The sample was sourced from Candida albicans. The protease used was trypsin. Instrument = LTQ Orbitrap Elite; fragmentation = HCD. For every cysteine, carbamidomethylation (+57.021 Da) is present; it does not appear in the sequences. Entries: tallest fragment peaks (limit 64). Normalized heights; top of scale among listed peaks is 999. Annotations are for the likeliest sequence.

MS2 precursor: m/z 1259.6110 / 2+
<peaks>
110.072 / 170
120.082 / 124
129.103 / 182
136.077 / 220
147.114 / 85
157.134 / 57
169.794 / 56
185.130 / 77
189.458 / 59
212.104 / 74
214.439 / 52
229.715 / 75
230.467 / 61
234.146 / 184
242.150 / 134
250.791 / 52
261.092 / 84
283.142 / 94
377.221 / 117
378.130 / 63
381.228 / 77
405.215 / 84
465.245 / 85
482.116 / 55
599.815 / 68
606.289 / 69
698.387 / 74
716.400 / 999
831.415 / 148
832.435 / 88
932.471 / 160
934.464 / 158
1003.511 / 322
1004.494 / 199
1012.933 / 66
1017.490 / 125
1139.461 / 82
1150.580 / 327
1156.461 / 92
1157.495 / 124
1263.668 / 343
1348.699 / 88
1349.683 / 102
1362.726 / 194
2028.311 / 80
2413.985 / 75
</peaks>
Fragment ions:
y1 147.114
y2 234.146
y7 716.400
y8 831.415
y9 932.471
y10 1003.511
y11 1150.580
y12 1263.668
y13 1362.726
b2 185.130
b3 242.150
b4 405.215
y1-H2O 129.103
y7-H2O 698.387
b10-NH3 1139.461
a2 157.134
a4 377.221
internal PN 212.104
internal PNA 283.142
immonium F 120.082
immonium Y 136.077
Matches:
1. ALGYTDEENYVIFATDPNASISK	99%
Modified residues: none
Mass error: +6.5 ppm
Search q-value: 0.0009
From protein: Thioredoxin peroxidase (AHP1, Q5AF44)
Measured neutral mass: 2517.207 Da